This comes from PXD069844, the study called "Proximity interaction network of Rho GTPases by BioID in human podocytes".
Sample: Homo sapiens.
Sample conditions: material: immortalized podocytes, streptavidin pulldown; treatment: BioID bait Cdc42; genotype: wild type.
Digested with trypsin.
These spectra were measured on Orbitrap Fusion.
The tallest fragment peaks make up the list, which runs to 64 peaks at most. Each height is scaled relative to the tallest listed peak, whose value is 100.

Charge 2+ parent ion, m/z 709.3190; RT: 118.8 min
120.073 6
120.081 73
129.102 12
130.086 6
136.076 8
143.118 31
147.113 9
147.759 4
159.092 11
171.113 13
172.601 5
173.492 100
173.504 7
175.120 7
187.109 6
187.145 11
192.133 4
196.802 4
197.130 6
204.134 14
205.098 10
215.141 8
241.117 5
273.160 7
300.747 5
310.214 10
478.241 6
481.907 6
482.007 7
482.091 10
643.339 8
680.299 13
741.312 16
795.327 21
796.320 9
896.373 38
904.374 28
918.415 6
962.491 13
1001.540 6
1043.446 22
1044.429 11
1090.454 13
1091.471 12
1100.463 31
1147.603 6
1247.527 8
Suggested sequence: GIFGFTDSDC[Carboxymethyl]IGK (99%)
Modifications: carboxymethylation on C10
Theoretical neutral mass: 1416.6231 Da
Precursor error: +0.2 ppm
Matched intensity: 47%
Cleavages seen: 9 of 12
Taxon: Homo sapiens
Peak labels:
| m/z | ion |
|---|---|
| 120.081 | Imm-F |
| 129.102 | y1-H2O+ |
| 130.086 | y1-NH3+ |
| 143.118 | a2+ |
| 147.113 | y1+ |
| 171.113 | b2+ |
| 187.109 | y2-NH3+ |
| 204.134 | y2+ |
| 205.098 | internal-FG |
| 478.241 | y4+ |
| 680.299 | y6+ |
| 795.327 | y7+ |
| 896.373 | y8+ |
| 1043.446 | y9+ |
| 1100.463 | y10+ |
| 1247.527 | y11+ |